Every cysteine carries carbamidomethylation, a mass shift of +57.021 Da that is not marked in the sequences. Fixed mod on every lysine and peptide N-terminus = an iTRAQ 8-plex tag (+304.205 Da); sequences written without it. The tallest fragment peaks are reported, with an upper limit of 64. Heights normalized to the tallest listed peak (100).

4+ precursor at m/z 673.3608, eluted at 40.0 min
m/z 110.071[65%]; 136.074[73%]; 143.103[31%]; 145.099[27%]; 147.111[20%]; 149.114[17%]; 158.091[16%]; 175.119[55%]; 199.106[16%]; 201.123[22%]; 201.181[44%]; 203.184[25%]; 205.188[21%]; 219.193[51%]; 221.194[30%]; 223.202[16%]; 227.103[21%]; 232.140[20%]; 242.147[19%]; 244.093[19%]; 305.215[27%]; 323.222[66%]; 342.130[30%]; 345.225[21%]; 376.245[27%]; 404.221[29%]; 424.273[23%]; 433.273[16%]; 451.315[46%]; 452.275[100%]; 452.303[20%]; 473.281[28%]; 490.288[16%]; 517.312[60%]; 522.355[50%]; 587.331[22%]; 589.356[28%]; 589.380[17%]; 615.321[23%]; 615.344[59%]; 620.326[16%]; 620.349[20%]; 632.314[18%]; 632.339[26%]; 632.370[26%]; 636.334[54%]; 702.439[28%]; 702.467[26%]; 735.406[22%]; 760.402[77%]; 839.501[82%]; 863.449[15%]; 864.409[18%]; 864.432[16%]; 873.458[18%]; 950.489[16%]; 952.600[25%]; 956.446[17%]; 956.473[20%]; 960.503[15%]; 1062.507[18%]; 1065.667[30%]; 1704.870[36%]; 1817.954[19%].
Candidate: QGVLHLLQSVNMDSDQFQLGR with an M+1 precursor (fairly confident, 90%)
Intensity explained: 25% | Neutral mass: 2689.414 Da (M+1 peak) | Residues whose order the peaks leave open: Q8-S14, D15-Q16
What each peak is: y1 at 175.119, y2 at 232.140, y3 at 345.225, y4 at 473.281, y5 at 620.349, y7 at 863.449, b1 at 433.273, b2 at 490.288, b3 at 589.356, b4 at 702.439, b5 at 839.501, b6 at 952.600, b7 at 1065.667, y1-NH3 at 158.091, b9-NH3++ at 632.370, immonium H at 110.071

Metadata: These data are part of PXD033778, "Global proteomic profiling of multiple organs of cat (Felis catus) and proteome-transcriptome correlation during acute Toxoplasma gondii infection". The specimen is from Felis catus. Recorded for this sample: time: 7 days post-infection. Digested with trypsin. Acquired on TripleTOF 5600.